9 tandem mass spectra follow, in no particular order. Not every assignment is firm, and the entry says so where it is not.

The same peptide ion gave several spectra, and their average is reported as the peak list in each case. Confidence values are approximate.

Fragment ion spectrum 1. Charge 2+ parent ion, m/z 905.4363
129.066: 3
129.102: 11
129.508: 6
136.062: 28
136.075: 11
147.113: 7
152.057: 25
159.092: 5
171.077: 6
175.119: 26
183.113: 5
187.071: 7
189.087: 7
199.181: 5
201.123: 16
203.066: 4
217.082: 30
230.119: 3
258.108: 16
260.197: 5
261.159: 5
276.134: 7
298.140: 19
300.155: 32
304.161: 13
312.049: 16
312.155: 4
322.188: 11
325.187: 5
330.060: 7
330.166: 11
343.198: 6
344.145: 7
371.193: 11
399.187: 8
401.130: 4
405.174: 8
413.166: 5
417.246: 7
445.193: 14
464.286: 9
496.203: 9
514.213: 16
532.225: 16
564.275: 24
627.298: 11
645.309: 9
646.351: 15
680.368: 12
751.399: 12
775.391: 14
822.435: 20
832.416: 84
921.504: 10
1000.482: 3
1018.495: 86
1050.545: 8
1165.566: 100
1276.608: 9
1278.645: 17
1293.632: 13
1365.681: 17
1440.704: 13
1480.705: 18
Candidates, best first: {"TDIDSLFWGEQTIER": "99%"}
Chemical formula: C80H120N20O28 | Calculated monoisotopic mass: 1808.8581 Da | Bonds covered: 12 of 14
Assignments:
159.092	W immonium
175.119	y1
183.113	int(SL-H2O)
187.071	int(GE)
189.087	a2
201.123	int(SL)
203.066	int(DS)
217.082	b2
258.108	int(EQ)
261.159	int(LF)
304.161	y2
312.155	b3-H2O
325.187	int(QTI-H2O)
330.166	b3
343.198	int(QTI)
344.145	int(DID)
417.246	y3
445.193	b4
514.213	b5-H2O
532.225	b5
627.298	b6-H2O
645.309	b6
646.351	y5
775.391	y6
832.416	y7
1000.482	y8-H2O
1018.495	y8
1165.566	y9
1278.645	y10
1365.681	y11
1480.705	y12

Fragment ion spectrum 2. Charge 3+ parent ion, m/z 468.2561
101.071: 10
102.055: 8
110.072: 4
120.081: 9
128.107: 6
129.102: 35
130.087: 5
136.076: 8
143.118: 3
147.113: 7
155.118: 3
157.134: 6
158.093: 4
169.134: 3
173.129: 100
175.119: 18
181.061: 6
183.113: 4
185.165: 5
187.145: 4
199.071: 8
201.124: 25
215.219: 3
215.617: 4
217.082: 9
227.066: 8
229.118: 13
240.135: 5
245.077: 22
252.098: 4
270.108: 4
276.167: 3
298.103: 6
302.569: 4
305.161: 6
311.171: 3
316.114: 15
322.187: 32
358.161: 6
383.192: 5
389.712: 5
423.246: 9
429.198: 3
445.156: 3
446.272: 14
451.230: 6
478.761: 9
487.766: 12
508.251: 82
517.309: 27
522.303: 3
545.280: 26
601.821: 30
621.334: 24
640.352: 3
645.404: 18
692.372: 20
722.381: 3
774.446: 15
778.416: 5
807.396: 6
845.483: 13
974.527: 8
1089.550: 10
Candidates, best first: {"TVIDEAEKAGITR": "99%"}
Chemical formula: C59H103N17O22 | Calculated monoisotopic mass: 1401.7464 Da | Bonds covered: 10 of 12
Assignments:
102.055	E immonium
158.093	y1-NH3
173.129	a2
175.119	y1
183.113	b2-H2O
201.124	b2
217.082	int(DE-CO)
227.066	int(DE-H2O)
229.118	int(ID)
245.077	int(DE)
276.167	y2
298.103	int(DEA-H2O)
316.114	int(DEA)
358.161	int(IDE)
423.246	y8++
429.198	int(IDEA)
445.156	int(DEAE)
446.272	y4
478.761	y9-H2O++
487.766	y9++
517.309	y5
545.280	y10++
601.821	y11++
645.404	y6
774.446	y7
845.483	y8
974.527	y9
1089.550	y10

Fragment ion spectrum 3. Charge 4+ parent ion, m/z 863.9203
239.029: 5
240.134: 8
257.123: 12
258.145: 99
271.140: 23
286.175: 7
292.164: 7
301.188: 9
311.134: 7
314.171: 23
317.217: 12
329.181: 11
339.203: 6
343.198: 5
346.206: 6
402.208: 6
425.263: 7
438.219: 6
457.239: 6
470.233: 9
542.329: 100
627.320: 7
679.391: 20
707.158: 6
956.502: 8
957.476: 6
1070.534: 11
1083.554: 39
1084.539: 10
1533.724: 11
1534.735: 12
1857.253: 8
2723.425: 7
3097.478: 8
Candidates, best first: {"SVAAQQAQYKDQVAFFHGC(cam)FVNYNHPQLGK": "90%"}
Chemical formula: C156H226N44O44S | Calculated monoisotopic mass: 3451.6520 Da | Bonds covered: 9 of 29
Assignments:
240.134	b3-H2O
257.123	int(QQ)
258.145	b3
271.140	int(AAQ)
292.164	int(YK)
301.188	a4
317.217	y3
329.181	b4
339.203	int(PQL)
457.239	b5
470.233	y8-NH3++
542.329	y5
679.391	y6
956.502	y8
1070.534	y9
1533.724	y13
1534.735	y13 13C

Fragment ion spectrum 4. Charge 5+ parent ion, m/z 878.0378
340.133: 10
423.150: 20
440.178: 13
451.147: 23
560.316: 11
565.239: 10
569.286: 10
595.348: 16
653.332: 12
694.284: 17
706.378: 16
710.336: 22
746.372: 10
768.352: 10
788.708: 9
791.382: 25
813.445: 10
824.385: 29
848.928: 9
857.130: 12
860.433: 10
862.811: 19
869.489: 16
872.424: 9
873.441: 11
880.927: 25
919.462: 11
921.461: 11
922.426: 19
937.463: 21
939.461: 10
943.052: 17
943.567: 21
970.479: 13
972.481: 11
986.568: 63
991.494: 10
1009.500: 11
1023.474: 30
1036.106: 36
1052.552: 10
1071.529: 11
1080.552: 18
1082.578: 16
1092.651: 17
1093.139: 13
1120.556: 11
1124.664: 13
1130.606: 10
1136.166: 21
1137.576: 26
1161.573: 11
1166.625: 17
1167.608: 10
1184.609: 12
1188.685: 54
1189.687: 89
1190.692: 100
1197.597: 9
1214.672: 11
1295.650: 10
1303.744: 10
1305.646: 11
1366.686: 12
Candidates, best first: {"TMLLQNIAQSIAYNHPDC(cam)VLMVLLIDERPEEVTEM(ox)QR": "60%", "other": "40%"}
Assignments:
710.336	y11++
824.385	y13++
848.928	y14-CH4SO++
872.424	y14-NH3++
880.927	y14++
937.463	y15++
1052.552	y17++
1082.578	b10-H2O

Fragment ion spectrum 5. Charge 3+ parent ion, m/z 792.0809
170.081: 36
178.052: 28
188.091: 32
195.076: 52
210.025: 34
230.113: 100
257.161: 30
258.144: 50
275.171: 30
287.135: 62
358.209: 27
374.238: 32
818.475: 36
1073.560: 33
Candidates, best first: {"TQGVELEIRKDDGN(deam)TIMVVQK": "90%"}
Chemical formula: C100H172N28O36S | Calculated monoisotopic mass: 2373.2210 Da | Bonds covered: 5 of 20
Assignments:
230.113	b2
257.161	y2-H2O
258.144	y2-NH3
275.171	y2
287.135	b3
374.238	y3
818.475	y7

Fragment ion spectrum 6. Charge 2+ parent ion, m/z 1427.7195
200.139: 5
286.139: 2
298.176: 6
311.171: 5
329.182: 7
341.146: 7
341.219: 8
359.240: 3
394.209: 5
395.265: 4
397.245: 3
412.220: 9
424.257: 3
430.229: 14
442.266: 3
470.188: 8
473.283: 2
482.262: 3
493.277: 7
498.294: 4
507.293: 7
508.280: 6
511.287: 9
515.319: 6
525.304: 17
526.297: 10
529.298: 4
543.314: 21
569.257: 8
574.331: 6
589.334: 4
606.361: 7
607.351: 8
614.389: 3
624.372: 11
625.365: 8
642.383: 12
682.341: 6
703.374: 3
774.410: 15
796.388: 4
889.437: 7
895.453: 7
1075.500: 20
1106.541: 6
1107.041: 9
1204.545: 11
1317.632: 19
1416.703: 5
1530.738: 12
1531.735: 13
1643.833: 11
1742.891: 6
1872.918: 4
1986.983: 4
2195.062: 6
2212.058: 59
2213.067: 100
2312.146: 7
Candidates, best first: {"TTINLVPEN(deam)EVLNVLEGEDAETNALR": "95%"}
Chemical formula: C121H200N32O47 | Calculated monoisotopic mass: 2853.4244 Da | Bonds covered: 16 of 25
Assignments:
298.176	b3-H2O
311.171	int(TIN-H2O)
329.182	int(TIN)
341.219	int(INL)
359.240	y3
412.220	b4-H2O
424.257	int(NLVP)
430.229	b4
442.266	int(TINL)
473.283	y4
515.319	a5
525.304	b5-H2O
543.314	b5
574.331	y5
614.389	a6
624.372	b6-H2O
625.365	b6-H2O 13C
642.383	b6
703.374	y6
774.410	y7
889.437	y8
1075.500	y10
1107.041	y20++
1204.545	y11
1317.632	y12
1416.703	y13
1530.738	y14
1531.735	y14 13C
1643.833	y15
1742.891	y16
2195.062	y20-H2O
2213.067	y20
2312.146	y21

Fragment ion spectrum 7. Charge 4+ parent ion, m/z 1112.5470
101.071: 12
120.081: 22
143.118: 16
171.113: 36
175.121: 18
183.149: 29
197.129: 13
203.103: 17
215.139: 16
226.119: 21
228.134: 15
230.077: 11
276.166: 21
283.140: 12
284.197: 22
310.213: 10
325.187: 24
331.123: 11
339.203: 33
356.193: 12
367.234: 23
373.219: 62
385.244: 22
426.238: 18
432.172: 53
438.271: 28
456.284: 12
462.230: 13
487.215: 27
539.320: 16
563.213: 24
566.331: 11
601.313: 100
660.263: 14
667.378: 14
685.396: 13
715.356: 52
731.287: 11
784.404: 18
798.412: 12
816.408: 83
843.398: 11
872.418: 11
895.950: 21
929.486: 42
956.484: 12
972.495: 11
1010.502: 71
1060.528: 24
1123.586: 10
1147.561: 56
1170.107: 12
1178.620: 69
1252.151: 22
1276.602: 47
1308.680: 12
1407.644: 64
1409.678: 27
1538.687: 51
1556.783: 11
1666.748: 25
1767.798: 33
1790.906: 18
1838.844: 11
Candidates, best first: {"TTNDMPIVDPQGFDALN(deam)LFPLQIN(deam)PHFTNALPEGHKGETR": "60%", "TTNDMPIVDPQ(deam)GFDALN(deam)LFPLQINPHFTNALPEGHKGETR": "25%", "other": "15%"}
Localization is not certain.
Assignments (first sequence):
101.071	Q immonium
120.081	F immonium
175.121	y1
203.103	b2
276.166	y2
283.140	int(PQG)
310.213	int(PIV)
331.123	int(TND)
339.203	int(PLQ)
432.172	b4
462.230	y4
563.213	b5
660.263	b6
784.404	y7
872.418	b8
895.950	y16++
1010.502	y9
1123.586	y10
1170.107	y21-H2O++
1556.783	y14
1790.906	y16

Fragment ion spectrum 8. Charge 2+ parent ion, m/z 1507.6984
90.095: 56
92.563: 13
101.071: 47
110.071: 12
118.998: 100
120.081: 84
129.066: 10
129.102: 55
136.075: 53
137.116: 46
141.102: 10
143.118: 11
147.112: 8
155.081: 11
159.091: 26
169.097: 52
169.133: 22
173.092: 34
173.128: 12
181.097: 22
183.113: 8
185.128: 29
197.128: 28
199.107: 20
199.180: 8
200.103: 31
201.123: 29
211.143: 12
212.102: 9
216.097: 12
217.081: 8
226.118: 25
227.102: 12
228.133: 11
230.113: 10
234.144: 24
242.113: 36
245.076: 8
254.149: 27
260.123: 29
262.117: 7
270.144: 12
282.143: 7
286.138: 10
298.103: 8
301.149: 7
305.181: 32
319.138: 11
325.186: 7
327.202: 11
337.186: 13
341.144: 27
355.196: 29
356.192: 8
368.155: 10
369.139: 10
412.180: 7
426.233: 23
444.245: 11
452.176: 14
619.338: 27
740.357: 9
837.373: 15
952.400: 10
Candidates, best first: {"TASLAQEGATSSAVGFN(deam)IQLN(deam)DCDTNVASK": "90%"}
Chemical formula: C124H200N34O51S | Calculated monoisotopic mass: 3013.3822 Da | Bonds covered: 9 of 29
Assignments:
101.071	Q immonium
120.081	F immonium
129.102	y1-H2O
147.112	y1
155.081	b2-H2O
173.092	b2
212.102	int(GAT-H2O)
228.133	int(AVG)
230.113	int(GAT)
234.144	y2
242.113	b3-H2O
260.123	b3
305.181	y3
355.196	b4-H2O
426.233	b5-H2O
444.245	b5
619.338	y6
740.357	b8-H2O
837.373	y8
952.400	y9

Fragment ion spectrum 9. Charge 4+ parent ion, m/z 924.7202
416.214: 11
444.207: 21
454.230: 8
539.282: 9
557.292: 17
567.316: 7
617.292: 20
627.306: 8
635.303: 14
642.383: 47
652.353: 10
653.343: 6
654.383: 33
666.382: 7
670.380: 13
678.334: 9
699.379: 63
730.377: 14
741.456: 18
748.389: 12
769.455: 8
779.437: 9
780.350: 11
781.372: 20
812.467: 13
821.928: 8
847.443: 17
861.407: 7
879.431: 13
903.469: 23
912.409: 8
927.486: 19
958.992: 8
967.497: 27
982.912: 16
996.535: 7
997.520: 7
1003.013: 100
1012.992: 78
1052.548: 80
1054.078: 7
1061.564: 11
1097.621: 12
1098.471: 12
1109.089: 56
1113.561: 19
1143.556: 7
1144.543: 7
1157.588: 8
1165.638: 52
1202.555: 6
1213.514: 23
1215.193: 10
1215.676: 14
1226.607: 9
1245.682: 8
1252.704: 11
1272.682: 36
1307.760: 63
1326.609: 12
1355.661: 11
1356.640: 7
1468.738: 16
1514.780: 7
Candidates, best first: {"TN(deam)TSGFAN(deam)KTQDVLLVAQYQFDFGLRPSIAYTK": "90%"}
Chemical formula: C168H255N41O53 | Calculated monoisotopic mass: 3694.8519 Da | Bonds covered: 11 of 32
Assignments:
416.214	int(AN(deam)KT)
444.207	int(TQDV)
779.437	y7
821.928	y14++
903.469	y15++
958.992	y16-NH3++
967.497	y16++
1003.013	y17++
1052.548	y18++
1109.089	y19++
1165.638	y20++
1252.704	y11
1272.682	y22++
1514.780	y13

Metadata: The material is from Escherichia coli. Fragmentation: HCD.